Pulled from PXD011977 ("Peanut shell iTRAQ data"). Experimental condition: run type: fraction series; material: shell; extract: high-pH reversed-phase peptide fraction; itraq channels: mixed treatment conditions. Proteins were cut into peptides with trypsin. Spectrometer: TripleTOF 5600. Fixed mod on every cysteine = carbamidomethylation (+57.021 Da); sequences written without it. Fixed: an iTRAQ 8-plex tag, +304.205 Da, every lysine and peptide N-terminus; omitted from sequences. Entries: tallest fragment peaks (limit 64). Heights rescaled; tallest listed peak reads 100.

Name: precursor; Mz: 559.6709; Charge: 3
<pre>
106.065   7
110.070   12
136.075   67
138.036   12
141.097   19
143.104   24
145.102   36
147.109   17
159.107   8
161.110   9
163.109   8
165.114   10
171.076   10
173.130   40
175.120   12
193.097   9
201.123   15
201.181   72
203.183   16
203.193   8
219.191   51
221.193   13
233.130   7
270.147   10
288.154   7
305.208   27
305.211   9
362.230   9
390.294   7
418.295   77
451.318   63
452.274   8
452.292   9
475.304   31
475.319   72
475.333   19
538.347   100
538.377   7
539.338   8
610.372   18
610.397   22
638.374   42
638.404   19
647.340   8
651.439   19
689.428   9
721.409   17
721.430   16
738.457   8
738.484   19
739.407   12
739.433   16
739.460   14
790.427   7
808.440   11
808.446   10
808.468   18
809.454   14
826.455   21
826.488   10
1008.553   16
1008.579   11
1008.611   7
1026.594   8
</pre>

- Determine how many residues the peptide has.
  Length: 10 residues.

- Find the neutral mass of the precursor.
  1675.991 Da, found by subtracting 1.00728 from the m/z and multiplying the difference by 3.

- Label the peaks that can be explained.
  136.075 [Y immonium], 201.123 [internal SL], 288.154 [internal SLS], 305.211 [tag ion], 390.294 [a1], 418.295 [b1], 451.318 [y1], 475.319 [b2], 538.347 [y2], 610.397 [a3], 638.374 [b3], 651.439 [y3], 721.409 [b4-H2O], 721.430 [y4-NH3], 738.457 [y4], 739.433 [b4], 808.446 [b5-H2O], 826.455 [b5], 1008.579 [b7-H2O], 1026.594 [b7]

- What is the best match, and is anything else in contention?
  LGYTSLSLSK
Match probability: 0.99

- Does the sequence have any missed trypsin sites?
  None were missed.

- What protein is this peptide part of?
  Dolichyl-diphosphooligosaccharide--protein glycosyltransferase 48 kDa subunit (Ahy_B03g068147, A0A445A8R7), residues 381 to 390.

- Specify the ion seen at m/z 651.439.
  m/z 651.439 is labelled y3, which refers to the last 3 residues (LSK), charge 1+.